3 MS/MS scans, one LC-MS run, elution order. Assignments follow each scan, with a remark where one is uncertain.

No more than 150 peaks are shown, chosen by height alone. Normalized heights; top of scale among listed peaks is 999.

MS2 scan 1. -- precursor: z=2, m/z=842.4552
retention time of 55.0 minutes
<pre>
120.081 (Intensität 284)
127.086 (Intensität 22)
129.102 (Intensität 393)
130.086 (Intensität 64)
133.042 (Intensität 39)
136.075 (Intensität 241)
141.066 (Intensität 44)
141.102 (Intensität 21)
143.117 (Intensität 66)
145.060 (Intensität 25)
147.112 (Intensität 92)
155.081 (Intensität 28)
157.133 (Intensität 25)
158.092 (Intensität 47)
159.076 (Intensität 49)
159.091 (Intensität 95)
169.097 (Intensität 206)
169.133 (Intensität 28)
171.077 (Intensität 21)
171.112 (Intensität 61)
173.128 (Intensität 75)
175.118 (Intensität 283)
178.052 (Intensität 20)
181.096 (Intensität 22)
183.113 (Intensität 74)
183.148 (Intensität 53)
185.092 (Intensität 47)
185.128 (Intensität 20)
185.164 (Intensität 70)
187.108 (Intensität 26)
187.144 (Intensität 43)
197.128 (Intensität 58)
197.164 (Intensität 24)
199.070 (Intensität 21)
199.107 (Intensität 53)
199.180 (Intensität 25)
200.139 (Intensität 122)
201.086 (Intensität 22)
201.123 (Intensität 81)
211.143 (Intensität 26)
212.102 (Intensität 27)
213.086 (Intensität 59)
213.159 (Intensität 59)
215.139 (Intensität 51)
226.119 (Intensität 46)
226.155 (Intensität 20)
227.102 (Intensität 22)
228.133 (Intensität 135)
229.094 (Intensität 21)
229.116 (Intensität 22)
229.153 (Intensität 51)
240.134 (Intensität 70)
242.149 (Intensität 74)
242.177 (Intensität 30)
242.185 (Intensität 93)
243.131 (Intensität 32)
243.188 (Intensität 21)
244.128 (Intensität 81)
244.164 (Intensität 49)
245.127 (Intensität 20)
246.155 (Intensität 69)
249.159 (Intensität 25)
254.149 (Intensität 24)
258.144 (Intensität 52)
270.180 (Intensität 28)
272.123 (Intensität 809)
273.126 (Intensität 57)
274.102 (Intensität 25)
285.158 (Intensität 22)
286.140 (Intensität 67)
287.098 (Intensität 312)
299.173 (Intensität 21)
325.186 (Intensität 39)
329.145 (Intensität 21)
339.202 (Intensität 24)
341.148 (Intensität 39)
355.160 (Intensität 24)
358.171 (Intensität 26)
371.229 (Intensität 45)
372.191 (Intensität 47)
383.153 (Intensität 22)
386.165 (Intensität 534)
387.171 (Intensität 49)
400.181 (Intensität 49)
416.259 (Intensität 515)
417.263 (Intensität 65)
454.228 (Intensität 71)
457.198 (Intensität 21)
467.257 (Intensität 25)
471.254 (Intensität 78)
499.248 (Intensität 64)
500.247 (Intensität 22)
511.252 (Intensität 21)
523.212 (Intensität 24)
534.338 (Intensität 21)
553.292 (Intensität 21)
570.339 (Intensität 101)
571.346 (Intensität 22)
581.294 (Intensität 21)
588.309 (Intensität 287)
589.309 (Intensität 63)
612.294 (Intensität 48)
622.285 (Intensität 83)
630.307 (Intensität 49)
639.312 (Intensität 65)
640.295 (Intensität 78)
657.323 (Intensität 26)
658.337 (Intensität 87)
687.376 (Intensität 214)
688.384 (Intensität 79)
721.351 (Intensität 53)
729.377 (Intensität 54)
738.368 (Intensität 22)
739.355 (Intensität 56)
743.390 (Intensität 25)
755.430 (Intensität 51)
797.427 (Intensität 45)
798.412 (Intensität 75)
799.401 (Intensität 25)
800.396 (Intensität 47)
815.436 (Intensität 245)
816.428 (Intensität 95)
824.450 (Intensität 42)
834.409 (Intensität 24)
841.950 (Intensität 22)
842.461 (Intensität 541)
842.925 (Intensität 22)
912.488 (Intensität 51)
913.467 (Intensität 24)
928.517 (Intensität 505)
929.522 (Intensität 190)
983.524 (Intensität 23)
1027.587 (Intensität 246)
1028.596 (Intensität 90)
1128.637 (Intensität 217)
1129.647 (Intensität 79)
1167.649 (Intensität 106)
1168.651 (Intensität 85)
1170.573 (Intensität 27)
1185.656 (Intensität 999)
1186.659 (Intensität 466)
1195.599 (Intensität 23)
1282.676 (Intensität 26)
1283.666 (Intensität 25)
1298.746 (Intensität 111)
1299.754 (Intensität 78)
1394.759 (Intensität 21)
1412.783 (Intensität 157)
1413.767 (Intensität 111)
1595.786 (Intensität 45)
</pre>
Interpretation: (+57.02)-VDNIGTVLQVGDGIAR - 40%; alternatively VD(+57.02)NIGTVLQVGDGIAR - 30%; alternatively something else - 30%
Positional isomers that this scan does not fully resolve.
What each peak is (first sequence): 129.102: a1; 141.066: int GT-H2O; 143.117: int IG-CO; 157.133: int IA-CO; 158.092: y1-NH3; 159.076: int GT; 171.112: int IG; 173.128: int TV-CO; 175.118: y1; 183.113: int TV-H2O; 185.128: int IA; 185.164: int VL-CO; 200.139: int NI-CO; 201.123: int TV; 213.159: int VL; 228.133: int NI; 240.134: int GTV-H2O; 242.149: int LQ; 244.128: a2; 246.155: y2; 258.144: int GTV; 272.123: b2; 273.126: b2 isotope; 286.140: int DGI; 329.145: int VGDG; 358.171: a3; 371.229: int IGTV; 386.165: b3; 387.171: b3 isotope; 400.181: int DNIG; 416.259: y4; 417.263: y4 isotope; 471.254: a4; 499.248: b4; 500.247: b4 isotope; 588.309: y6; 589.309: y6 isotope; 639.312: b6-H2O; 640.295: b6-NH3; 657.323: b6; 687.376: y7; 688.384: y7 isotope; 738.368: b7-H2O; 739.355: b7-NH3; 797.427: y8-H2O; 798.412: y8-NH3; 815.436: y8; 928.517: y9; 929.522: y9 isotope; 1027.587: y10; 1028.596: y10 isotope; 1128.637: y11; 1129.647: y11 isotope; 1167.649: y12-H2O; 1168.651: y12-H2O isotope; 1185.656: y12; 1186.659: y12 isotope; 1298.746: y13; 1299.754: y13 isotope; 1394.759: y14-H2O; 1412.783: y14

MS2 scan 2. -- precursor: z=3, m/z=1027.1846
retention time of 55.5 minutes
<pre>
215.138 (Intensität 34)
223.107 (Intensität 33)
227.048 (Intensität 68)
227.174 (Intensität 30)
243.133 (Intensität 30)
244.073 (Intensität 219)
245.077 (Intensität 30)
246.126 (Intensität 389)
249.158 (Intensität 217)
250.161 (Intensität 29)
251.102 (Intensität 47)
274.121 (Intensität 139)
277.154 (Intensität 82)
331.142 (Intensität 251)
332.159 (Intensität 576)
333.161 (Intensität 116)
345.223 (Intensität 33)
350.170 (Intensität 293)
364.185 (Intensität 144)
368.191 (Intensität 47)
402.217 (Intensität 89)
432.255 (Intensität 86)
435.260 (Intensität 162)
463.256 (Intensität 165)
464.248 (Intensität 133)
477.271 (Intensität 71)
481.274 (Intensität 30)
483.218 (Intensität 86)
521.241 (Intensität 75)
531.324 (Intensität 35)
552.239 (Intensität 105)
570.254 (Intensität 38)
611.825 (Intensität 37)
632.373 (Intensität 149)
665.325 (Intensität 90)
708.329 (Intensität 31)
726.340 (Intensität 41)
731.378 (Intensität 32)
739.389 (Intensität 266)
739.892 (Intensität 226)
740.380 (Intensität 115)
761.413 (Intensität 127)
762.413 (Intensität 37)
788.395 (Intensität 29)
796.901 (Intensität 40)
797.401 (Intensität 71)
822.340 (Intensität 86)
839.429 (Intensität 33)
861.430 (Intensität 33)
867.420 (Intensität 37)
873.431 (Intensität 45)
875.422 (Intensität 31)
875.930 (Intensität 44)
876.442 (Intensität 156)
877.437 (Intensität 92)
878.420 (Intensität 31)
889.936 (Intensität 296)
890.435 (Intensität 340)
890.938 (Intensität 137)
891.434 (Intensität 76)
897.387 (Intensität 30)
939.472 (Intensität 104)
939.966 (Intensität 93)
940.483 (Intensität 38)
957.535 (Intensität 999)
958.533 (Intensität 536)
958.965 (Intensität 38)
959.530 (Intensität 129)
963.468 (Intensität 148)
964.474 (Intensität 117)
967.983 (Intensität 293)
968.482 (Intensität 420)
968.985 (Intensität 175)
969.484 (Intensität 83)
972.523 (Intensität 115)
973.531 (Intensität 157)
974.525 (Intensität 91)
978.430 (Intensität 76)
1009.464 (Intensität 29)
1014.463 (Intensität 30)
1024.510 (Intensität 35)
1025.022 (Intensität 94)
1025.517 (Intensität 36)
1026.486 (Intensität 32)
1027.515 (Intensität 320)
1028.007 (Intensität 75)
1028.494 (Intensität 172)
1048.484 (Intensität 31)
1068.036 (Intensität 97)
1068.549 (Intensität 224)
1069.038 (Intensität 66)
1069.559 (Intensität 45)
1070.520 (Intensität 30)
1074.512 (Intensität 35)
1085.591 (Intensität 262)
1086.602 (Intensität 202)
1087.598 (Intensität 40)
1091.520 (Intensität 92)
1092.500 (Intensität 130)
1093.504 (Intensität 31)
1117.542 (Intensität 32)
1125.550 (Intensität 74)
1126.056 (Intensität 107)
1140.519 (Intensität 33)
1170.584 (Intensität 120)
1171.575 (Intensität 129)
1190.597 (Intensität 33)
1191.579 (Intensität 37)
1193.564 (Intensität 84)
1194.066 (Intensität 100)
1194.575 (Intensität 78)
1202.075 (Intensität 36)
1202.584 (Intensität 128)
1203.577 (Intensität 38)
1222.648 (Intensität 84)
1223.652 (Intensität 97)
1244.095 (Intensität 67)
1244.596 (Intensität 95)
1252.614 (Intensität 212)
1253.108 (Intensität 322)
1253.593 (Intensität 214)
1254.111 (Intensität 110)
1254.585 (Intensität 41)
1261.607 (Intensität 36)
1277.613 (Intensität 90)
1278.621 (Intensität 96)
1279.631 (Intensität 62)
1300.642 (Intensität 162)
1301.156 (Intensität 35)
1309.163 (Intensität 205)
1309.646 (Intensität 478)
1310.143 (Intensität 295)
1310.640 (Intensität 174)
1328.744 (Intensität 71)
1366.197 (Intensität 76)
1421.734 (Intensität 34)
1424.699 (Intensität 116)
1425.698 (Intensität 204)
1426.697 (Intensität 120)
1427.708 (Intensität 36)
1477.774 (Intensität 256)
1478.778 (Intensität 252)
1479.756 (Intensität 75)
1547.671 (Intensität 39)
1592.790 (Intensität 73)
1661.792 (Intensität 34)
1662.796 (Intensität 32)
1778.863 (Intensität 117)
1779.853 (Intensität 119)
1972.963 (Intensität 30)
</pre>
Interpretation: VSYILTH(+15.99)DSIGVGEDGPTHQPVETVSGLR - 90%
What each peak is: 215.138: int LT; 223.107: int SY-CO; 227.174: int IL; 245.077: int ED; 249.158: int YI-CO; 250.161: int YI-CO isotope; 251.102: int SY; 277.154: int YI; 332.159: b3-H2O; 333.161: b3-H2O isotope; 345.223: y3; 350.170: b3; 364.185: int SYI; 368.191: int LTH(+15.99); 432.255: y4; 435.260: a4; 463.256: b4; 477.271: int SYIL; 481.274: int ILTH(+15.99); 483.218: int LTH(+15.99)D; 531.324: y5; 611.825: y11++; 632.373: y6; 739.389: y14++; 739.892: y14++ isotope; 761.413: y7; 762.413: y7 isotope; 788.395: y15-NH3++; 796.901: y15++; 797.401: y15++ isotope; 861.430: y16++; 889.936: y17++; 890.435: y17++ isotope; 890.938: y17++ 2nd isotope; 891.434: y17++ 3rd isotope; 939.472: y18++; 939.966: y18++ isotope; 957.535: y9; 958.533: y9 isotope; 958.965: y19-H2O++; 959.530: y9 2nd isotope; 967.983: y19++; 968.482: y19++ isotope; 968.985: y19++ 2nd isotope; 969.484: y19++ 3rd isotope; 1024.510: y20++; 1068.036: y21++; 1085.591: y10; 1086.602: y10 isotope; 1087.598: y10 2nd isotope; 1125.550: y22++; 1126.056: y22++ isotope; 1193.564: y23-NH3++; 1194.066: y23-NH3++ isotope; 1194.575: y23-NH3++ 2nd isotope; 1202.075: y23++; 1222.648: y11; 1223.652: y11 isotope; 1244.095: y24-NH3++; 1244.596: y24-NH3++ isotope; 1252.614: y24++; 1253.108: y24++ isotope; 1300.642: y25-NH3++; 1477.774: y14; 1478.778: y14 isotope; 1592.790: y15; 1778.863: y17; 1779.853: y17 isotope

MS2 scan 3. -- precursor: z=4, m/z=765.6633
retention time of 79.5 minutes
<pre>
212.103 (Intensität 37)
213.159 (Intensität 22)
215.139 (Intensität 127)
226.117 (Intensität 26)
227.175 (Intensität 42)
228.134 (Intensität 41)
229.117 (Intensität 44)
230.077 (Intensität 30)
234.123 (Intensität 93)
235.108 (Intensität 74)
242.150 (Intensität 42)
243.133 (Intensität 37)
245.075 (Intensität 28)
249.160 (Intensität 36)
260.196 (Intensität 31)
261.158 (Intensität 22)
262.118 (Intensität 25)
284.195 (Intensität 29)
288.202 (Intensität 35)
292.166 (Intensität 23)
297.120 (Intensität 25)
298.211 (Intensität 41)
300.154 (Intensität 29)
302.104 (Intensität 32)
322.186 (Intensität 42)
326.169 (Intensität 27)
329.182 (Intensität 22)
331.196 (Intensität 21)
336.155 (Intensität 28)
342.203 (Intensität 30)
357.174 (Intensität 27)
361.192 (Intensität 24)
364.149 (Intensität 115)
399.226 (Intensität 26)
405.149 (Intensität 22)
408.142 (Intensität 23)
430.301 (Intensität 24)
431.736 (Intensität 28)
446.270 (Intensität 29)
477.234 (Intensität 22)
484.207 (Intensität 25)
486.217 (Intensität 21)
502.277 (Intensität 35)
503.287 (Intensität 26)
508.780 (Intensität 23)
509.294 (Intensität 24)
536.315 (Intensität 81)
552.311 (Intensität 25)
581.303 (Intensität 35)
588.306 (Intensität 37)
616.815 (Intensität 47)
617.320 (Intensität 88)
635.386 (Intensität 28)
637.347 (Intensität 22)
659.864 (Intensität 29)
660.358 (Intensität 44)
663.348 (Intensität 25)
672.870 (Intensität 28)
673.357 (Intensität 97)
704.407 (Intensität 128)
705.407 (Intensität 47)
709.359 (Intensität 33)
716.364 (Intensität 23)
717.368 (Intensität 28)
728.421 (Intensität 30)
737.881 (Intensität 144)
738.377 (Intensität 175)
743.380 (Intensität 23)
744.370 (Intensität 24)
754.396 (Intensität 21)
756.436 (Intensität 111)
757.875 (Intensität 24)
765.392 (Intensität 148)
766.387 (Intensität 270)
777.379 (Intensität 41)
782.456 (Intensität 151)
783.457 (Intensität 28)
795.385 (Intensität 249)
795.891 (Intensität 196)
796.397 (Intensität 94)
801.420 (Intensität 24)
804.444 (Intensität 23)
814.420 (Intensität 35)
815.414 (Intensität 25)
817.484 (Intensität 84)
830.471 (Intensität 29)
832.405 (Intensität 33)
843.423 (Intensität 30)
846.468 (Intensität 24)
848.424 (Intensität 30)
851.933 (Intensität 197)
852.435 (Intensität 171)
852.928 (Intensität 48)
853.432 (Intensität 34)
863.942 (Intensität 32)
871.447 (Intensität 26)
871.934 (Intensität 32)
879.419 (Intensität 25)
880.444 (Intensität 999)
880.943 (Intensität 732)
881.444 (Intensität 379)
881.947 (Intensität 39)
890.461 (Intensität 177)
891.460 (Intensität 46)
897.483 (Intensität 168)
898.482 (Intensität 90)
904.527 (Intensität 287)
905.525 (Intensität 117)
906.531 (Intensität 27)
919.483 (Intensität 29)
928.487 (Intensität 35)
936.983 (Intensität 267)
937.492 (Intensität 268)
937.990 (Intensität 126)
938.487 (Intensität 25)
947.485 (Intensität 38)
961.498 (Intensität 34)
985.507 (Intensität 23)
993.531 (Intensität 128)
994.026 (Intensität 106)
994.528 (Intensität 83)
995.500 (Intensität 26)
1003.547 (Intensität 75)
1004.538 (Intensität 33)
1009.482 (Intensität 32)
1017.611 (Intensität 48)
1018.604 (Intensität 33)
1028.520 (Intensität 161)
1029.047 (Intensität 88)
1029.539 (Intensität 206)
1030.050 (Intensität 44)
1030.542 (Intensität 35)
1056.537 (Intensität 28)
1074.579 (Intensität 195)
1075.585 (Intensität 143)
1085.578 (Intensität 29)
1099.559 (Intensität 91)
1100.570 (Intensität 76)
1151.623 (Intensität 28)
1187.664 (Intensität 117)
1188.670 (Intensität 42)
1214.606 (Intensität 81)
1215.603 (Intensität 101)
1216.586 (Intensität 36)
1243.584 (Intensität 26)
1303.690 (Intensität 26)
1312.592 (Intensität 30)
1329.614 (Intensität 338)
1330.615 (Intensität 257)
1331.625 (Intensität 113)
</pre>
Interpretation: YKELQDIIAILGIDELSE(+57.02)EDRLTVAR - 25%; alternatively YKELQDIIAILGIDELSEE(+57.02)DRLTVAR - 25%; alternatively YKELQDIIAILGIDELSEED(+57.02)RLTVAR - 20%; alternatively something else - 30%
Positional isomers that this scan does not fully resolve.
What each peak is (first sequence): 215.139: int LT; 227.175: int II; 229.117: int DI; 242.150: int LQ; 243.133: int EL; 245.075: int DE; 284.195: int ILG; 292.166: b2; 298.211: int IIA; 342.203: int DII; 357.174: int LQD; 399.226: int LGID; 446.270: y4; 486.217: int ELQD; 502.277: b8++; 616.815: y10++; 673.357: y11++; 737.881: y12++; 738.377: y12++ isotope; 777.379: b6; 795.385: y13++; 795.891: y13++ isotope; 796.397: y13++ 2nd isotope; 830.471: y7; 843.423: y14-NH3++; 851.933: y14++; 852.435: y14++ isotope; 871.447: y15-H2O++; 871.934: y15-NH3++; 880.444: y15++; 880.943: y15++ isotope; 881.444: y15++ 2nd isotope; 881.947: y15++ 3rd isotope; 890.461: b7; 891.460: b7 isotope; 928.487: y16-NH3++; 936.983: y16++; 937.492: y16++ isotope; 937.990: y16++ 2nd isotope; 938.487: y16++ 3rd isotope; 993.531: y17++; 994.026: y17++ isotope; 994.528: y17++ 2nd isotope; 1003.547: b8; 1029.047: y18++; 1074.579: b9; 1075.585: b9 isotope; 1085.578: y19++; 1187.664: b10; 1188.670: b10 isotope; 1214.606: y10-H2O; 1215.603: y10-NH3

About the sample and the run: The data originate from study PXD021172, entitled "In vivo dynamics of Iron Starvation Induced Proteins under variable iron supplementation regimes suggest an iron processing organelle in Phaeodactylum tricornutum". The specimen is from Phaeodactylum tricornutum. The sample: material: cells. Protease used: trypsin. Acquisition was done on Q Exactive Plus.